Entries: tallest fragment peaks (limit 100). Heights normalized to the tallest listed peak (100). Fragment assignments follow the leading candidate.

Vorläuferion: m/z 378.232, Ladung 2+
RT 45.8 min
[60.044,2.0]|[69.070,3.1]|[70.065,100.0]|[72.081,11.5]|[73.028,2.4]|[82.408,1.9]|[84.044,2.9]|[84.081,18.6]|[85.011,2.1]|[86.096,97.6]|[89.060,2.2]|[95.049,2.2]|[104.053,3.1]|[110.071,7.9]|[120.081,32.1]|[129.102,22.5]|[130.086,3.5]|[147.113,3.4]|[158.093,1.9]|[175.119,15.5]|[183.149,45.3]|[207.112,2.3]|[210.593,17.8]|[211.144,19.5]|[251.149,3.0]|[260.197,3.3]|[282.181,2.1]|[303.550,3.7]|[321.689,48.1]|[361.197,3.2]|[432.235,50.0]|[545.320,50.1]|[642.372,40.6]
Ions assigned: imm. P = 70.065; imm. K-NH3 = 84.081; imm. L/I = 86.096; y1-NH3 = 158.093; y1 = 175.119; a2 = 183.149; b2 = 211.144; y6++ = 321.689; y5 = 545.320; y6 = 642.372
Possible peptides:
1) IPKAGNR | low, 60%
Neutral mass: 754.449 Da

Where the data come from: Species: Homo sapiens. Sample conditions: material: aortic valve leaflet; extract: 4 M guanidine hydrochloride extract (core matrisome), deglycosylated. For digestion, trypsin was used. Fragment spectra were generated by HCD and measured on Q Exactive HF.